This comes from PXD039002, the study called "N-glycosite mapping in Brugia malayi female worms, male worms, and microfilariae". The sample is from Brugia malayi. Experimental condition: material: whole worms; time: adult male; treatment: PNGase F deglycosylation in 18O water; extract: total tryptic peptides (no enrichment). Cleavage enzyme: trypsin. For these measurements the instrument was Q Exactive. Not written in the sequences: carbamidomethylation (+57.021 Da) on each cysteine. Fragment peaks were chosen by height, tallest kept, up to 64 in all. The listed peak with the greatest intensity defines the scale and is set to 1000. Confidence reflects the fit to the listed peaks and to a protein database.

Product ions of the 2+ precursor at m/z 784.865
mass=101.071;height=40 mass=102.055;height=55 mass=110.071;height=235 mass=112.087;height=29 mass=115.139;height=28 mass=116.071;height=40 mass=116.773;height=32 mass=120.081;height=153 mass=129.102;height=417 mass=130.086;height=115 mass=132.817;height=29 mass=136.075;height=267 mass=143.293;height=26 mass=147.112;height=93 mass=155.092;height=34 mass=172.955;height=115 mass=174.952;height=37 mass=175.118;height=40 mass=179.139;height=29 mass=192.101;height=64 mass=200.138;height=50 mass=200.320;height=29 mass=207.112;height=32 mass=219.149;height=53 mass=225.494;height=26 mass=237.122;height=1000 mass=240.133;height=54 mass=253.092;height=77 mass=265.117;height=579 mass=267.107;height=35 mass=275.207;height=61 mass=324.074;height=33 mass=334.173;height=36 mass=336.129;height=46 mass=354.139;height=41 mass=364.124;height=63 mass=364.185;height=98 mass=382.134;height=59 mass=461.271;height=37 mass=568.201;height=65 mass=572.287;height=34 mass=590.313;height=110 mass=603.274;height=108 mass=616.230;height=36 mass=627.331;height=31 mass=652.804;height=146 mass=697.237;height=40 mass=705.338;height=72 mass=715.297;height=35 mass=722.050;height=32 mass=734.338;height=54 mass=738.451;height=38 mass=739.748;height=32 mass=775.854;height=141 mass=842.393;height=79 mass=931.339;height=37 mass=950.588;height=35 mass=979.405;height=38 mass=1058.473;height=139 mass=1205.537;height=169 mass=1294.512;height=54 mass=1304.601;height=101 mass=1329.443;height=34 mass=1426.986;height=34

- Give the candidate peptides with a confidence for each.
  TYVFSEHDEGEKK (confidence 99%)

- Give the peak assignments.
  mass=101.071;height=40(n/a) mass=102.055;height=55(imm. E) mass=110.071;height=235(imm. H) mass=112.087;height=29(n/a) mass=115.139;height=28(n/a) mass=116.071;height=40(n/a) mass=116.773;height=32(n/a) mass=120.081;height=153(imm. F) mass=129.102;height=417(y1-H2O+) mass=130.086;height=115(y1-NH3+) mass=132.817;height=29(n/a) mass=136.075;height=267(imm. Y) mass=143.293;height=26(n/a) mass=147.112;height=93(y1+) mass=155.092;height=34(n/a) mass=172.955;height=115(n/a) mass=174.952;height=37(n/a) mass=175.118;height=40(n/a) mass=179.139;height=29(n/a) mass=192.101;height=64(n/a) mass=200.138;height=50(n/a) mass=200.320;height=29(n/a) mass=207.112;height=32(n/a) mass=219.149;height=53(n/a) mass=225.494;height=26(n/a) mass=237.122;height=1000(a2+) mass=240.133;height=54(n/a) mass=253.092;height=77(int HD) mass=265.117;height=579(b2+) mass=267.107;height=35(int EH) mass=275.207;height=61(y2+) mass=324.074;height=33(n/a) mass=334.173;height=36(int VFS) mass=336.129;height=46(int SEH-H2O) mass=354.139;height=41(int SEH) mass=364.124;height=63(int EHD-H2O) mass=364.185;height=98(b3+) mass=382.134;height=59(int EHD) mass=461.271;height=37(y4+) mass=568.201;height=65(n/a) mass=572.287;height=34(n/a) mass=590.313;height=110(y5+) mass=603.274;height=108(y10++) mass=616.230;height=36(n/a) mass=627.331;height=31(n/a) mass=652.804;height=146(y11++) mass=697.237;height=40(n/a) mass=705.338;height=72(y6+) mass=715.297;height=35(n/a) mass=722.050;height=32(n/a) mass=734.338;height=54(y12++) mass=738.451;height=38(n/a) mass=739.748;height=32(n/a) mass=775.854;height=141(p-H2O++) mass=842.393;height=79(y7+) mass=931.339;height=37(n/a) mass=950.588;height=35(n/a) mass=979.405;height=38(b8+) mass=1058.473;height=139(y9+) mass=1205.537;height=169(y10+) mass=1294.512;height=54(b11+) mass=1304.601;height=101(y11+) mass=1329.443;height=34(n/a) mass=1426.986;height=34(n/a)

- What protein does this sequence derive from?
  Bm5067, isoform b (Bm5067, A0A1I9G323), residues 67 to 79; it is shared, with other genes numbering 1.